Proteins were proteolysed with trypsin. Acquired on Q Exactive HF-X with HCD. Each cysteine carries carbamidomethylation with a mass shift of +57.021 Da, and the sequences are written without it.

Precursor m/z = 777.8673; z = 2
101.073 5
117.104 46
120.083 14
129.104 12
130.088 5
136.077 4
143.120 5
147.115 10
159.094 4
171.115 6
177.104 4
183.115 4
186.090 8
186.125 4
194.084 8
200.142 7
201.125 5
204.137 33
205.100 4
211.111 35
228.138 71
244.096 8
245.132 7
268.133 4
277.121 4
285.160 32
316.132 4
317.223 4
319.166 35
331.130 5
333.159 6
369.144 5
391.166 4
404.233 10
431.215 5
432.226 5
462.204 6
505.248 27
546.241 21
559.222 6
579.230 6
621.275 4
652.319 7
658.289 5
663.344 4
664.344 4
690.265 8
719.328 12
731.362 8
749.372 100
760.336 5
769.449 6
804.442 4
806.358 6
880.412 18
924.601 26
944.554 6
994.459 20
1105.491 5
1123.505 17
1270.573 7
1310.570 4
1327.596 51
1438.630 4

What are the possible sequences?
VQGFENMPFWN(+0.98)GK
Est. probability: 99%

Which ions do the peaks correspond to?
101.073 → Q immonium
120.083 → F immonium
129.104 → y1-H2O
130.088 → y1-NH3
147.115 → y1
159.094 → W immonium
177.104 → GF-CO internal
186.090 → QG internal
186.125 → y2-H2O
200.142 → a2
204.137 → y2
205.100 → GF internal
211.111 → b2-NH3
228.138 → b2
244.096 → EN internal
245.132 → PF internal
268.133 → b3-NH3
277.121 → FE internal
285.160 → b3
319.166 → y3
333.159 → QGF internal
391.166 → FEN internal
404.233 → a4
431.215 → PFW internal
432.226 → b4
462.204 → QGFE internal
505.248 → y4
546.241 → PFWN(+0.98) internal
652.319 → y5
658.289 → b6-NH3
719.328 → y12-H2O^2
749.372 → y6
806.358 → b7
880.412 → y7
994.459 → y8
1105.491 → y9-H2O
1123.505 → y9
1270.573 → y10
1310.570 → y11-NH3
1327.596 → y11
1438.630 → y12-NH3

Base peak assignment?
m/z 749.372 is due to y6, that is, the last 6 residues (PFWNGK), charge 1+.

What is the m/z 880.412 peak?
mz=880.412; ion=y7; description=the last 7 residues (MPFWNGK), charge 1+

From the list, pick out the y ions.
y1, y2, y3, y4, y5, y6, y7, y8, y9, y10 and y11.